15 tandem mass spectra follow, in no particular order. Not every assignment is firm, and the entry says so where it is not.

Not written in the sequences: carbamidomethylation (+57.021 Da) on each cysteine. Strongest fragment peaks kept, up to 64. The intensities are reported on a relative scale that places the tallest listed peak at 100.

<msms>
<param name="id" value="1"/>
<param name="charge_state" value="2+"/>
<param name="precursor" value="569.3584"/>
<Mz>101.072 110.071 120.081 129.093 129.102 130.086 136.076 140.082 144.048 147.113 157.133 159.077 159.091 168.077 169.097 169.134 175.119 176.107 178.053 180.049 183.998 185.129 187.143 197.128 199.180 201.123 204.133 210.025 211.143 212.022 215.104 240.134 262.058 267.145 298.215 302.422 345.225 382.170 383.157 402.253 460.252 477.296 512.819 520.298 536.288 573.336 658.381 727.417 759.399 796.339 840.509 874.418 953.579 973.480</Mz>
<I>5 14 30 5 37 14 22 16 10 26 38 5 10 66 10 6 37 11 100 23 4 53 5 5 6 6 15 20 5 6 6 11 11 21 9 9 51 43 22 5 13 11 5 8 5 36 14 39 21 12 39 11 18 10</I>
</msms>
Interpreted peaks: y1 +K 147.113, y2 +G 204.133, y7 727.417, y8 +I 840.509, y9 +I 953.579, y9^2+ 477.296, y10^2+ +A 512.819, b2 +IA 185.129, b3 +I 298.215, y1-H2O 129.102, y1-NH3 130.086, a2 157.133
Putative peptide: IAIIGRPNVGK - firm
Cleavages seen: 6 of 10
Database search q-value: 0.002

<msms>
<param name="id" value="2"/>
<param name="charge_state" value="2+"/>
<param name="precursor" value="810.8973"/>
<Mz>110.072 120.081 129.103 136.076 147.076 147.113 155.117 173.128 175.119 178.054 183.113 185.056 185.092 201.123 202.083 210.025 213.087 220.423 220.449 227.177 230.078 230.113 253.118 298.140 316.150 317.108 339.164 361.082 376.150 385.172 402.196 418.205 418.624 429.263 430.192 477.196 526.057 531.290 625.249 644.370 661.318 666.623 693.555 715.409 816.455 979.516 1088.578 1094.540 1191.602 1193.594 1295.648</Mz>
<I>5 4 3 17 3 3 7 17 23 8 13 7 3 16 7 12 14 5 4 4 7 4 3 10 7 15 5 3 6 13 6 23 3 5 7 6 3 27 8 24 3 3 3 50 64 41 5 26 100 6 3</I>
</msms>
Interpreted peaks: y1 +R 175.119, y3 +NE 418.205, y4 +I 531.290, y5 +I 644.370, y6 +A 715.409, y7 +T 816.455, y8 +Y 979.516, y9 +D 1094.540, y10 +P 1191.602, b2 +LS 201.123, b3 +D 316.150, b4 +N 430.192, b2-H2O 183.113, b3-H2O 298.140, b6-NH3 625.249, a2 173.128, a4 402.196, int(PD-CO) 185.092, int(DN-CO) 202.083, int(PD) 213.087, int(II) 227.177, int(DN) 230.078, int(SDN) 317.108, int(PDY) 376.150, int(PDYT) 477.196, int(PDYTAI) 661.318, imm. Y 136.076
Putative peptide: LSDNPDYTAIINER - firm
Cleavages seen: 11 of 13
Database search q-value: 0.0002

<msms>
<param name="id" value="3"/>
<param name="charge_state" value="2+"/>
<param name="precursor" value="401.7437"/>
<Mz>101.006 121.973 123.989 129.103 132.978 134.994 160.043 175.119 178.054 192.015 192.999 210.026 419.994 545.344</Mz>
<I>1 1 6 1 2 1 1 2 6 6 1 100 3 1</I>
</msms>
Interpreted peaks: y1 +R 175.119, y4 +ELK 545.344
Putative peptide: TGVELKR - good
Cleavages seen: 2 of 6
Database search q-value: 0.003

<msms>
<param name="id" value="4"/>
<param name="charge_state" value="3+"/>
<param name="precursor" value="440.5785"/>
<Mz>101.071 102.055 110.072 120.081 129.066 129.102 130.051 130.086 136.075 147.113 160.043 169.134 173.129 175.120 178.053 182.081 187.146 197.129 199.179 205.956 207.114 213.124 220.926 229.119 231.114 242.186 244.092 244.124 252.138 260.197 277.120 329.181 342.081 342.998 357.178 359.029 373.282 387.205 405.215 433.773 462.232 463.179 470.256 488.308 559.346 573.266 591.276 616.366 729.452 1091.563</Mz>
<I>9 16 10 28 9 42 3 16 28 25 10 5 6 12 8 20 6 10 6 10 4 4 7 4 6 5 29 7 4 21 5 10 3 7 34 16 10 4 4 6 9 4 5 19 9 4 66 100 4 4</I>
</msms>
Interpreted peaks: y1 +K 147.113, y2 +I 260.197, y3 +L 373.282, y3^2+ 187.146, y4 +D 488.308, y5 +A 559.346, y6 +G 616.366, y7 +I 729.452, b3 +KFE 405.215, b4 +G 462.232, b5 +E 591.276, y1-H2O 129.102, y1-NH3 130.086, y2-H2O 242.186, b3-H2O 387.205, b5-H2O 573.266, int(GA-CO) 101.071, int(GA) 129.066, int(DL) 229.119, int(GAD) 244.092, int(FE) 277.120, int(GEIG) 357.178, int(FEGE) 463.179, imm. E 102.055, imm. F 120.081
Putative peptide: KFEGEIGADLIK - firm
Cleavages seen: 9 of 11
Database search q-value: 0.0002

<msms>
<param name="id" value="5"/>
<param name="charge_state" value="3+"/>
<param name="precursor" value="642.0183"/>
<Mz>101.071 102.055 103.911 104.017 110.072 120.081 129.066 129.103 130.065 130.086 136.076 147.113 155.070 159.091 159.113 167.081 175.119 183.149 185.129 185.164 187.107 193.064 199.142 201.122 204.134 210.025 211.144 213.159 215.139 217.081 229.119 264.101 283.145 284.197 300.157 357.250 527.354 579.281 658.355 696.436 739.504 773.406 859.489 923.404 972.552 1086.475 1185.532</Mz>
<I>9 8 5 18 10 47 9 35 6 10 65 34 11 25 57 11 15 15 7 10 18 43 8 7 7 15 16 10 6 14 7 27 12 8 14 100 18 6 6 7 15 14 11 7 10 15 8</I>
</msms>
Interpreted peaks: y1 +K 147.113, y3 +PL 357.250, y5 +AV 527.354, y7 +VL 739.504, b2 +AG 129.066, b9 923.404, b10 +Y 1086.475, b11 +V 1185.532, y1-H2O 129.103, y1-NH3 130.086, a2 101.071, int(VLA) 284.197, imm. E 102.055, imm. Y 136.076
Putative peptide: AGSETYKADYVVLAVPLK - good
Cleavages seen: 7 of 17
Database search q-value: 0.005

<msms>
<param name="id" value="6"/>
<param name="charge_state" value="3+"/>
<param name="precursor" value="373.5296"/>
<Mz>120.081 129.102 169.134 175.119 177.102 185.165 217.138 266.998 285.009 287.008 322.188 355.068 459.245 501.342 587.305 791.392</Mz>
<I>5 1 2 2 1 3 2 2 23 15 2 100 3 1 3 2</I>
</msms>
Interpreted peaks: y1 +R 175.119, y2 +F 322.188, y3 +H 459.245, y4 +Q 587.305, y6 +GF 791.392, a2 185.165, imm. F 120.081
Putative peptide: IVDGFQHFR - good
Cleavages seen: 5 of 8
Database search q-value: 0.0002

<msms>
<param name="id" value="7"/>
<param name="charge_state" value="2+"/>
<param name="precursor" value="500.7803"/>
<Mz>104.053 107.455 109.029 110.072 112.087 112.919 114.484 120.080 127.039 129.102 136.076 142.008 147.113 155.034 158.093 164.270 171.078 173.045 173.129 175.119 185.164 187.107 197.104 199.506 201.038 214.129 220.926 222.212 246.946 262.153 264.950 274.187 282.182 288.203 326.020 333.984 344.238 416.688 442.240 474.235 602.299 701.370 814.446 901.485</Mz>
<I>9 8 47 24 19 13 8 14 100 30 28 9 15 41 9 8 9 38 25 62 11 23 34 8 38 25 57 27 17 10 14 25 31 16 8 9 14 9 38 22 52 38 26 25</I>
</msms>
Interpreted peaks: y1 +R 175.119, y4 +NGQ 474.235, y5 +Q 602.299, y6 +V 701.370, y7 +L 814.446, y8 +S 901.485, b2 +VS 187.107, y1-NH3 158.093, y8-H2O^2+ 442.240, b3-H2O 282.182, imm. R-NH3 112.087
Putative peptide: VSLVQNGQR - firm
Cleavages seen: 6 of 8
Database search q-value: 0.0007

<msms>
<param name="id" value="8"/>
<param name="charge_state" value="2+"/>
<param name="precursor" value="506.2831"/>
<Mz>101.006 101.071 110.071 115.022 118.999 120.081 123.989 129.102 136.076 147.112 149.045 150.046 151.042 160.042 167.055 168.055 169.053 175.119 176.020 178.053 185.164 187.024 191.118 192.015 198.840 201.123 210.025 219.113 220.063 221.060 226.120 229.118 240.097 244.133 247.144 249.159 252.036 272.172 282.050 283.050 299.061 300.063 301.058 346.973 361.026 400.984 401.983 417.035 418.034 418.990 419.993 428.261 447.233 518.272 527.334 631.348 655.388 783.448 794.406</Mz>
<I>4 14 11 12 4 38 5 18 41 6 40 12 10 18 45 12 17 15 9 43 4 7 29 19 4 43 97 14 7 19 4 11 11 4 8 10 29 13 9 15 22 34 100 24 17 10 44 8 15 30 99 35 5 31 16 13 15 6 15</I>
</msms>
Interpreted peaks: y1 +R 175.119, y2 +P 272.172, y4 +GV 428.261, y5 +V 527.334, y6 +Q 655.388, y7 +Q 783.448, b2 +DL 229.118, a2 201.123, imm. Q 101.071
Putative peptide: DLQQVGVPR - good
Cleavages seen: 6 of 8
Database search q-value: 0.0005

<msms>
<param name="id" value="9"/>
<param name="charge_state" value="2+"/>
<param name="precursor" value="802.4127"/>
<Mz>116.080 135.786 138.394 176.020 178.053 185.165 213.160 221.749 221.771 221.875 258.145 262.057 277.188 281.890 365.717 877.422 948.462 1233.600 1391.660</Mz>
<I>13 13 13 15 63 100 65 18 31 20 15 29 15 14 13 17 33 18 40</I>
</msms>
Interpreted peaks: y7 877.422, y8 +A 948.462, y11 +GEV 1233.600, y13 +AS 1391.660, b2 +VI 213.160, y2-H2O 258.145, a2 185.165
Putative peptide: VIASGEVASQEEKEK - good
Cleavages seen: 4 of 14
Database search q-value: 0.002

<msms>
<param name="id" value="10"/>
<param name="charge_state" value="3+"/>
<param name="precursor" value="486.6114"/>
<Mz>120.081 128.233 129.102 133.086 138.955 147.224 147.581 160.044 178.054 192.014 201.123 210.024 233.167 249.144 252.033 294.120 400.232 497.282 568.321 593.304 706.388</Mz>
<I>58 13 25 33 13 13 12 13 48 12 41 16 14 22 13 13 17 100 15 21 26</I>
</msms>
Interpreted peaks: y4 400.232, y5 +P 497.282, y5^2+ 249.144, y6 +A 568.321, b5 593.304, b6 +L 706.388
Putative peptide: NLHDLLLAAPAGPR - good
Cleavages seen: 5 of 13
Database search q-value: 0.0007

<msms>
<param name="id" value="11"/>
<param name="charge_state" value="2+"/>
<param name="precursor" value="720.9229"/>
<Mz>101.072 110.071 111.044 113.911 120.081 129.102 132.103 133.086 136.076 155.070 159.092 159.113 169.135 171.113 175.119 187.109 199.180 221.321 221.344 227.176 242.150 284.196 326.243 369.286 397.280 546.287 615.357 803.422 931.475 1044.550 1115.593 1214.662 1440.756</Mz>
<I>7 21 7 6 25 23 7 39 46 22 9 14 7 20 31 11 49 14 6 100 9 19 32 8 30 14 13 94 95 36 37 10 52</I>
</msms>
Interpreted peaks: y1 +R 175.119, y5 615.357, y7 +GM 803.422, y8 +Q 931.475, y9 +L 1044.550, y10 +A 1115.593, y11 +V 1214.662, b2 +LL 227.176, b3 +V 326.243, b4 +A 397.280, a2 199.180, a4 369.286, int(VA) 171.113, int(LQ) 242.150, int(LVA) 284.196, imm. Q 101.072
Putative peptide: LLVALQGMQAQLR - firm
Cleavages seen: 7 of 12
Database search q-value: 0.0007

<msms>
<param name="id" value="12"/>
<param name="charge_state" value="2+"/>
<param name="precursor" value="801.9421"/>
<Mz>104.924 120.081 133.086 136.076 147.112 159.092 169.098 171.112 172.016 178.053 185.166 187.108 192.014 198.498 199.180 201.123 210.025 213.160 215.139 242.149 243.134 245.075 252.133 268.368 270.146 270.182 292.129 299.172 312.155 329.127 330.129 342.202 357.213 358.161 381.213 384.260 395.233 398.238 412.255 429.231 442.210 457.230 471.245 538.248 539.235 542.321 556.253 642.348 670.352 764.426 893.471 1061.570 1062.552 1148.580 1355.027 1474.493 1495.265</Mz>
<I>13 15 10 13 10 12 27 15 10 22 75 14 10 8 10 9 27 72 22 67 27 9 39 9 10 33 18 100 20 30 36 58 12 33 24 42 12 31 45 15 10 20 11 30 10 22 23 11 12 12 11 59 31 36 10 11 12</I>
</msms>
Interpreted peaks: y1 +K 147.112, y3 +TF 395.233, y7 764.426, y8 +E 893.471, y10 +PA 1061.570, y11 +S 1148.580, b2 +VL 213.160, b3 +E 342.202, b5 +LS 542.321, a2 185.166, imm. F 120.081
Putative peptide: VLELSPAEGQALTFK - firm
Cleavages seen: 8 of 14
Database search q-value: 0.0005

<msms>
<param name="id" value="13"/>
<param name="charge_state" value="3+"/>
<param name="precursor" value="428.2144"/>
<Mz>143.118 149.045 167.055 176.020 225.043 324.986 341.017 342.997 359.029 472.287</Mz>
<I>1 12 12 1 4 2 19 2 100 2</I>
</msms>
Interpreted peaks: none made
Putative peptide: SWIDHLNGNAR - tentative

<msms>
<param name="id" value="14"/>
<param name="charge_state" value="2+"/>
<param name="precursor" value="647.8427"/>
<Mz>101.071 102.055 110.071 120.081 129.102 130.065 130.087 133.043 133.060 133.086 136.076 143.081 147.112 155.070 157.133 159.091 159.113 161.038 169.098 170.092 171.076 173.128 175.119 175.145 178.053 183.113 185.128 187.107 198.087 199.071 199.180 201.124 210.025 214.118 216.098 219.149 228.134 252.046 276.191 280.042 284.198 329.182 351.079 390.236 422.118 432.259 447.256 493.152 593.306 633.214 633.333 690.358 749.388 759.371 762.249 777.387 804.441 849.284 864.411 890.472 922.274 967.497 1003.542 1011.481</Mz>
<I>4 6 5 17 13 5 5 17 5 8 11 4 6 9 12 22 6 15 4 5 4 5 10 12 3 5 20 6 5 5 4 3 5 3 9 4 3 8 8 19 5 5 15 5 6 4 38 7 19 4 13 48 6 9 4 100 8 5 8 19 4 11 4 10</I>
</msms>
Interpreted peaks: y1 +R 175.119, y5 593.306, y7 +GV 749.388, y8 +D 864.411, y9 +F 1011.481, b2 +AL 185.128, b3 +V 284.198, a2 157.133, imm. F 120.081, imm. Y 136.076
Putative peptide: ALVFDGVPASYR - firm
Cleavages seen: 6 of 11
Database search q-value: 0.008

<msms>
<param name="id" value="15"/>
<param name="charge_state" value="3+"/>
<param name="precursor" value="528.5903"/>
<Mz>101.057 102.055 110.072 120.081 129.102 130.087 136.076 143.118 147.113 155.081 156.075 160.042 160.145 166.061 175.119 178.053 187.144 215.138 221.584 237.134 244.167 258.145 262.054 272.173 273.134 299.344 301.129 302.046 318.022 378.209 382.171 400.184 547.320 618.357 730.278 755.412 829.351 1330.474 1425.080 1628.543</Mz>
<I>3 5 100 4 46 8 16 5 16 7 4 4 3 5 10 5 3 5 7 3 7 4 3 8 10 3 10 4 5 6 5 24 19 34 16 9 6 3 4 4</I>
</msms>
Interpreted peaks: y1 +R 175.119, y5 547.320, y6 +A 618.357, y7 +H 755.412, y7^2+ 378.209, b2 +HY 301.129, b6 730.278, b7 +V 829.351, a2 273.134, int(TL-CO) 187.144, int(TL) 215.138, int(VH) 237.134, imm. H 110.072, imm. Y 136.076
Putative peptide: HYQDADVHAATLSR - good
Cleavages seen: 6 of 13
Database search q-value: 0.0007

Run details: The proteins underwent trypsin digestion. MS instrument: Orbitrap Fusion. Fragment peaks have been charge-reduced to 1+ wherever their charge could be determined.